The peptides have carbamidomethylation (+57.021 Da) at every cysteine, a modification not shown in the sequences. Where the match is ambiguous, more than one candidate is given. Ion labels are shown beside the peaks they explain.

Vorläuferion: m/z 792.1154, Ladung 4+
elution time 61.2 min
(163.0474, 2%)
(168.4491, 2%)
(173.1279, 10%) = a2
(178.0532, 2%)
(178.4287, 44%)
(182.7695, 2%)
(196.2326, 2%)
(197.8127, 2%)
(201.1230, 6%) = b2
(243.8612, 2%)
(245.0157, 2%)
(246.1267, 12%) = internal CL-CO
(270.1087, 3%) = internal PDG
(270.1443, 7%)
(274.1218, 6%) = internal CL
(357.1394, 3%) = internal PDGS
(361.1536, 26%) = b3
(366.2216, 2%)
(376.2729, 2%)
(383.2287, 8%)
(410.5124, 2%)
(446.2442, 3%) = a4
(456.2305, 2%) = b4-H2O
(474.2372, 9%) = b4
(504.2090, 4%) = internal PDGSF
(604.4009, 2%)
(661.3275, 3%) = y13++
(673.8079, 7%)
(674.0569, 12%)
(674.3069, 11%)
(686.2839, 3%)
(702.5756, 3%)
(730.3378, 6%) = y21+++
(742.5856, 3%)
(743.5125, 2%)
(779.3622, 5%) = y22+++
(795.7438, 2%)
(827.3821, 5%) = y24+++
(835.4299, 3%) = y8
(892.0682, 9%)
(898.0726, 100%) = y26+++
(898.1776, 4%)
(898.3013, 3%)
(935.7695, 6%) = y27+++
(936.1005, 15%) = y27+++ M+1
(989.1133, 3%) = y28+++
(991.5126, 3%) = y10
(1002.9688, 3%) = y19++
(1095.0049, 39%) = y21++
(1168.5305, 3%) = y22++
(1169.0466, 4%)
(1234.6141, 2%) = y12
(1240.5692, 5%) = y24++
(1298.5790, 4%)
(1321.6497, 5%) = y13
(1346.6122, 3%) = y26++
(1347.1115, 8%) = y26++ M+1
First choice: TVCLPDGSFPSGSECHISGWGVTETGKGSR (probable)
Elemental formula: C133H205N39O47S2
Calculated monoisotopic mass: 3164.4291 Da
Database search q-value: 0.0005
Precursor neutral mass: 3164.432 Da
Stretches of unproven order: T1-V2, P5-D6, G7-S8, P10-S11, G12-I17, G19-W20, G21-V22, T23-R30

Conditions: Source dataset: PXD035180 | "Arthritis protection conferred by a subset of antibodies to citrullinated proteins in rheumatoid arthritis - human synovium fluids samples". The sample was taken from Homo sapiens. Proteolytic enzyme: trypsin. Which instrument and fragmentation? Orbitrap Fusion Lumos and HCD.